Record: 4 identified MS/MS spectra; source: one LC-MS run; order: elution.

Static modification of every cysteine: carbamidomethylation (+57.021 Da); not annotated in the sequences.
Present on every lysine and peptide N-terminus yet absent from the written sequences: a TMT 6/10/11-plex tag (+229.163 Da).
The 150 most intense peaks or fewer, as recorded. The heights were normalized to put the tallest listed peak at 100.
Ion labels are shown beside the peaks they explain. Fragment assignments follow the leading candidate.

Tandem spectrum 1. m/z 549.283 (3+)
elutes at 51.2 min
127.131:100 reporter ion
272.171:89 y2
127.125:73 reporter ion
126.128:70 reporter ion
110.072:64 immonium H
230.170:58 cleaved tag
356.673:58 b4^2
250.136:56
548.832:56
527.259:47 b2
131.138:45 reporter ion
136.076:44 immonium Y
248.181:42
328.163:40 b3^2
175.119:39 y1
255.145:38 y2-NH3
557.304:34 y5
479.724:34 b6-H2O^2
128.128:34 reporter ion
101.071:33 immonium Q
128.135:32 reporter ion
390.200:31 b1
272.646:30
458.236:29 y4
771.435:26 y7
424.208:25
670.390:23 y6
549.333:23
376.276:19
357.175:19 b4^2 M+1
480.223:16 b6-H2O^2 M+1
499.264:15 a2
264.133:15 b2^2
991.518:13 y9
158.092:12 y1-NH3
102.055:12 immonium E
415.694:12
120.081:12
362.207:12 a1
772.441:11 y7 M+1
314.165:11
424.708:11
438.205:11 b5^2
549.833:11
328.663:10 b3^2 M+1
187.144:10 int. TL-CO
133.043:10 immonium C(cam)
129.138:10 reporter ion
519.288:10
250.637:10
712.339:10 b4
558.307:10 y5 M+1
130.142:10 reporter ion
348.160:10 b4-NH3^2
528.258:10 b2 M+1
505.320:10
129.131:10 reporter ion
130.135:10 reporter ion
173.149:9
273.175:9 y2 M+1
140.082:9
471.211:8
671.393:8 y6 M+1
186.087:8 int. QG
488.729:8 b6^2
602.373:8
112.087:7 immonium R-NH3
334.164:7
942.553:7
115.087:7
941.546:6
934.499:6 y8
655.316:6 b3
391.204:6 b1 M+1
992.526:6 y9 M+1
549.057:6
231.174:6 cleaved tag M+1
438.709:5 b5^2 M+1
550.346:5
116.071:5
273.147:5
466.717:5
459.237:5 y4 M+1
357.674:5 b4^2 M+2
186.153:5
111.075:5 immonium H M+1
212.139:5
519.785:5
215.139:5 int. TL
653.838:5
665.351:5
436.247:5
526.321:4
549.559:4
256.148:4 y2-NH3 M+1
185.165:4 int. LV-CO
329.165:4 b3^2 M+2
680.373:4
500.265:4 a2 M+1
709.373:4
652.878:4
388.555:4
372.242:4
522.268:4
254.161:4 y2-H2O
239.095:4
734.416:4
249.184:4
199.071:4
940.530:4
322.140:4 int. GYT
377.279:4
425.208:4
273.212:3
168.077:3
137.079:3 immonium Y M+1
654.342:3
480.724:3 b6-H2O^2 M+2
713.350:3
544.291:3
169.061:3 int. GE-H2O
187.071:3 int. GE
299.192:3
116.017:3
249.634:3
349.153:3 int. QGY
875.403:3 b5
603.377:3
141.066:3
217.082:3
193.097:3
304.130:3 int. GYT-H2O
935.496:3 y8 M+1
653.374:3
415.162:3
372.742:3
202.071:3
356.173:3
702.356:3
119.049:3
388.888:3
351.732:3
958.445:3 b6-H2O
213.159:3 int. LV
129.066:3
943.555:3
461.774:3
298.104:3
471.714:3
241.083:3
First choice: CHQGYTLVGEPR
Reliability: 99%

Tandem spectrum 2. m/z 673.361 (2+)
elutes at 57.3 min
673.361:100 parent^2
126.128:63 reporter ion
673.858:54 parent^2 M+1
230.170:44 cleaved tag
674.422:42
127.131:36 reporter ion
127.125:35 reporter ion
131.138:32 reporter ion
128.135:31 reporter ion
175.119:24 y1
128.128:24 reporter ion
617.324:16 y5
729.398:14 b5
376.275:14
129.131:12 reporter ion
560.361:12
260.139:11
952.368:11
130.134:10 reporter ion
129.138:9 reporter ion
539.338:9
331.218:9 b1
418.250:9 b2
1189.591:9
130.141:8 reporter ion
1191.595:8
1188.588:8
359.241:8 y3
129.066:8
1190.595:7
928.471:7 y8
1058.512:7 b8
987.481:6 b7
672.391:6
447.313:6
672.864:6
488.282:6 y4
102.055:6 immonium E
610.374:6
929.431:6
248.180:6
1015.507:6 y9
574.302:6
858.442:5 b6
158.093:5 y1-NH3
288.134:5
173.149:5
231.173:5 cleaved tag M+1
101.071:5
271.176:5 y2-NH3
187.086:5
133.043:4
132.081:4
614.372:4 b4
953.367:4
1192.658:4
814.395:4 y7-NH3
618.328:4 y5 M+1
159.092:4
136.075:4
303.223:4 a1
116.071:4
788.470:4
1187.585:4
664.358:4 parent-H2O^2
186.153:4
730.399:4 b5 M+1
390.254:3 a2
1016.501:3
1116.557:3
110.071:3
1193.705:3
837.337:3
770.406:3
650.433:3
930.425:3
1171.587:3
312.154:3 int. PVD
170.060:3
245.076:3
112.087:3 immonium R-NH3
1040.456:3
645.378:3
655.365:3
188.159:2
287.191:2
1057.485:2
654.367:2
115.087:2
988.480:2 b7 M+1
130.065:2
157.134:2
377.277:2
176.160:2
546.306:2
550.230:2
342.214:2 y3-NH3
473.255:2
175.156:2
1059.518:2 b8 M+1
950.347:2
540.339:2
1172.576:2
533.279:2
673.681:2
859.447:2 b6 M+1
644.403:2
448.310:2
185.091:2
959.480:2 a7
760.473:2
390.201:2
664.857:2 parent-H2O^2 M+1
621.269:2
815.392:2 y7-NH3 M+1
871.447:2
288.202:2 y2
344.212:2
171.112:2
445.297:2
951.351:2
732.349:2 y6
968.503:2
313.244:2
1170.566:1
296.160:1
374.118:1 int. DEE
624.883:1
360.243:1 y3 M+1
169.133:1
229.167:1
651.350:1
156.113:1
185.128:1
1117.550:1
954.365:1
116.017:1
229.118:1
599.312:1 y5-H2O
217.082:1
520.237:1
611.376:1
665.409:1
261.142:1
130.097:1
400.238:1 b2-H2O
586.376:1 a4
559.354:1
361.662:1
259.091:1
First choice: TSPVDEEALR
Reliability: 99%
Apparently also in the isolation window: CCATDDPPTCYAK (3+), giving 376.275 (y1), 447.313 (y2), 550.230 (b2), 610.374 (y3), 621.269 (b3), 770.406 (y4), 837.337 (b5), 952.368 (b6), 968.503 (y6)

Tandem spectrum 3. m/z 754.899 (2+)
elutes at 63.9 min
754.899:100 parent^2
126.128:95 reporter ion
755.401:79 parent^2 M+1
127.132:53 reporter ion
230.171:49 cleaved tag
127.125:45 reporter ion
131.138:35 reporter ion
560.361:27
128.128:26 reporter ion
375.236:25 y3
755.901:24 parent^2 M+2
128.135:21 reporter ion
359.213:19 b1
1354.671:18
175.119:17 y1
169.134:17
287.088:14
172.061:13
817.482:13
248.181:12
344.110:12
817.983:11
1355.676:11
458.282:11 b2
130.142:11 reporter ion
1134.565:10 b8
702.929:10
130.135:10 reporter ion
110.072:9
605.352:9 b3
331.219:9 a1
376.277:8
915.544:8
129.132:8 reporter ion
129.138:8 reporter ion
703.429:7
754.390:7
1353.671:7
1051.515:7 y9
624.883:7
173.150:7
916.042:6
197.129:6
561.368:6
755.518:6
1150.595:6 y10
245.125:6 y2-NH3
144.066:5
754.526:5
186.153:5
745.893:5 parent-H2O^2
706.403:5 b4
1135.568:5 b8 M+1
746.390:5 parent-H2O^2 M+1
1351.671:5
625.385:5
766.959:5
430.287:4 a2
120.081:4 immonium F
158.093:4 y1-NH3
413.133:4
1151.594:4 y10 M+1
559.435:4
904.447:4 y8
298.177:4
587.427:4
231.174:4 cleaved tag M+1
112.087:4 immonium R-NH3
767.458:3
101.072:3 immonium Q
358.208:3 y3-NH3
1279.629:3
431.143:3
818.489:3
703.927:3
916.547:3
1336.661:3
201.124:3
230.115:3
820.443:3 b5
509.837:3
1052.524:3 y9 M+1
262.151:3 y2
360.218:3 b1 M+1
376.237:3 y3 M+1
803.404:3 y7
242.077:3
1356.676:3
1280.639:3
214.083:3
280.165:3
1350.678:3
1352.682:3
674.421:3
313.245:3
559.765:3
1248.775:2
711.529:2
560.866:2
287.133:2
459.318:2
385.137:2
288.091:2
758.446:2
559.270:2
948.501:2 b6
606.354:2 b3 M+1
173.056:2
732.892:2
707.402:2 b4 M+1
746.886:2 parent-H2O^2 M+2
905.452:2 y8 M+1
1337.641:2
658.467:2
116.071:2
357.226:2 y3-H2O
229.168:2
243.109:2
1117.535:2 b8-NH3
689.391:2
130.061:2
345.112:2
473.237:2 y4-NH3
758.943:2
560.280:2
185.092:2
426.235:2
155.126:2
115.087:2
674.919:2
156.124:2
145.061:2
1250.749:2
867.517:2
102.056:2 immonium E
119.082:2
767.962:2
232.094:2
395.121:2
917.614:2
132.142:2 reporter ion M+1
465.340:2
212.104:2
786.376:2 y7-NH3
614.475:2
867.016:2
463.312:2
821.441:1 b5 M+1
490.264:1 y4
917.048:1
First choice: EVFTNQADLSR
Reliability: 99%

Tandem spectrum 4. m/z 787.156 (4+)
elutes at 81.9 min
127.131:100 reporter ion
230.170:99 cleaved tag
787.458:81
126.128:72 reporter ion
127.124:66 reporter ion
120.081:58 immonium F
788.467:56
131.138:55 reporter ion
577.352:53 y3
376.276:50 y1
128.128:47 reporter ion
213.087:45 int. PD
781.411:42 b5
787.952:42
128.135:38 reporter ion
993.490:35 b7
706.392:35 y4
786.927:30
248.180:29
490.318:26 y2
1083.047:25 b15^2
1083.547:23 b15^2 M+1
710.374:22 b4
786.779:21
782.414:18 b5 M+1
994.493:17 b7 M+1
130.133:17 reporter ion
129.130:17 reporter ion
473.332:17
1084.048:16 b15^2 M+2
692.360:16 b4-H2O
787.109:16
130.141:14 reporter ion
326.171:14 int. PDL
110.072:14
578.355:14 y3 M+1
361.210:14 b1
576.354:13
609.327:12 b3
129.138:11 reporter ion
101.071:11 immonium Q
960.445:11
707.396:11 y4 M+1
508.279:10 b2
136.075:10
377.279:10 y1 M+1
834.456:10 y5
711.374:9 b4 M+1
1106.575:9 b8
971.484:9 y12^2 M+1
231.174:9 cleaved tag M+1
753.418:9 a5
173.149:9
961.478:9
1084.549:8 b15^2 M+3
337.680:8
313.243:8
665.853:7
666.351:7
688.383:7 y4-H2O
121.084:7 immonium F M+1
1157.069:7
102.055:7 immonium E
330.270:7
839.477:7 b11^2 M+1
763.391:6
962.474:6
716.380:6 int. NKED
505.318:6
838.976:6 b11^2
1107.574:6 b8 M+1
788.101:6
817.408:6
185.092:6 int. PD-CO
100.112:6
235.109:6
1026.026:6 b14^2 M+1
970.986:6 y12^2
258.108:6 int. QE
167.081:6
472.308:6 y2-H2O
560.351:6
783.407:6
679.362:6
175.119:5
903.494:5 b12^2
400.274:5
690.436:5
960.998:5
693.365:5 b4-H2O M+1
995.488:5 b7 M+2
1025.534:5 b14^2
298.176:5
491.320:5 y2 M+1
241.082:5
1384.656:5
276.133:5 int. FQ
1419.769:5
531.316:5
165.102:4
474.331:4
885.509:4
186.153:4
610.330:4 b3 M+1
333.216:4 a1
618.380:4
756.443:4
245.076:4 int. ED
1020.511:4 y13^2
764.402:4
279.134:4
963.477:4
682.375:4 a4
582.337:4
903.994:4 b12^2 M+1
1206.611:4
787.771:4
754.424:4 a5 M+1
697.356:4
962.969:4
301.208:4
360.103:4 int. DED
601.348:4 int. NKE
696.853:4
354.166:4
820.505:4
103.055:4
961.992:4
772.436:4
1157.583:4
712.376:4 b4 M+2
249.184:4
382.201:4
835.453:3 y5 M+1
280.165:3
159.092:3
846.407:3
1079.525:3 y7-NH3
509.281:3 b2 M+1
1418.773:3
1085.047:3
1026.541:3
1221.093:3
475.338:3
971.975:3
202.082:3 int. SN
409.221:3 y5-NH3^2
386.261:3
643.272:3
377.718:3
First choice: MFTTAPDLVNKEDEDFQESNK
Reliability: 99%

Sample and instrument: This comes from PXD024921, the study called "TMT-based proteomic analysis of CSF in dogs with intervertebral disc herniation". Sample organism: Canis lupus familiaris. The study profiles cerebrospinal fluid proteins in dogs with intervertebral disc herniation and in healthy control dogs, to find disease-related proteins and pathways. Nine affected and six healthy dogs were labelled with TMT 10-plex across two multiplexed experiments, each including a pooled internal standard. Metabolomics was done separately. CSF proteins (35 µg) reduced, alkylated, acetone-precipitated, trypsin-digested, TMT 10-plex labelled with pooled internal standard (131); nano-LC on 50 cm PepMap C18, 120 min gradient, Q Exactive Plus positive DDA Top8. The sample was digested using trypsin. Instrument of acquisition: Q Exactive Plus.